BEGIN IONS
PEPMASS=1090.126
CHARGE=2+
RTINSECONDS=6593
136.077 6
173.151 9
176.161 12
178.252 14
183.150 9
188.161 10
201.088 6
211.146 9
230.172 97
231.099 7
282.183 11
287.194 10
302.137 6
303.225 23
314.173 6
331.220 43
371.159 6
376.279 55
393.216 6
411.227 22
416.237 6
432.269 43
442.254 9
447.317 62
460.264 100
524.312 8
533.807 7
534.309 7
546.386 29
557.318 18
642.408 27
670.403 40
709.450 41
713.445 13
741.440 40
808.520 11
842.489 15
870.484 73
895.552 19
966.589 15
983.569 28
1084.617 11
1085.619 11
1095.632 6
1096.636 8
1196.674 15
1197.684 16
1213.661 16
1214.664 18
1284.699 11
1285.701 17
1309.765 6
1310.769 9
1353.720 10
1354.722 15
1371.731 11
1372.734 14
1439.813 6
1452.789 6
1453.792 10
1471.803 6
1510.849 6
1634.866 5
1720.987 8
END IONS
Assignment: (tmt)-TEPLAEITEASVYVAK(tmt), confident
Modifications: a TMT 6/10/11-plex tag on the N-terminus and a TMT 6/10/11-plex tag on K16
Elemental formula: C93[13C]8H165N19[15N]2O31
Theoretical neutral mass: 2178.2189 Da
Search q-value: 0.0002
Protein: CO dehydrogenase/acetyl-CoA synthase delta subunit, TIM barrel (Dhaf_2796, B8FXA1)
Location: 268-283
Organism: Desulfitobacterium hafniense
Precursor neutral mass: 2178.237 Da
Stretches of unproven order: none
Peak labels: imm. Y (136.08), PL-CO internal (183.15), AE internal (201.09), PL internal (211.15), cleaved tag (230.17), TE internal (231.10), PLA internal (282.18), TEA internal (302.14), a1 (303.23), LAE internal (314.17), b1 (331.22), y1 (376.28), EPLA internal (411.23), a2 (432.27), b2-H2O (442.25), y2 (447.32), b2 (460.26), PLAEI internal (524.31), y3 (546.39), b3 (557.32), a4 (642.41), b4 (670.40), y4 (709.45), a5 (713.45), b5 (741.44), y5 (808.52), a6 (842.49), b6 (870.48), y6 (895.55), y7 (966.59), b7 (983.57), b8 (1084.62), b8 M+1 (1085.62), y8 (1095.63), y8 M+1 (1096.64), y9 (1196.67), y9 M+1 (1197.68), b9 (1213.66), b9 M+1 (1214.66), b10 (1284.70), b10 M+1 (1285.70), y10 (1309.77), b11-H2O (1353.72), b11-H2O M+1 (1354.72), b11 (1371.73), b11 M+1 (1372.73), b12-H2O (1452.79)

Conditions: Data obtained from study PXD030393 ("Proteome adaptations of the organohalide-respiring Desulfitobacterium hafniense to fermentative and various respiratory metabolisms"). Species: Desulfitobacterium hafniense DCB-2. Sample details: strain: DCB-2; material: cells; extract: OFF-Gel peptide fraction; fraction: 01. Digestion enzyme: trypsin. Instrument and fragmentation method: Orbitrap Fusion Lumos, HCD.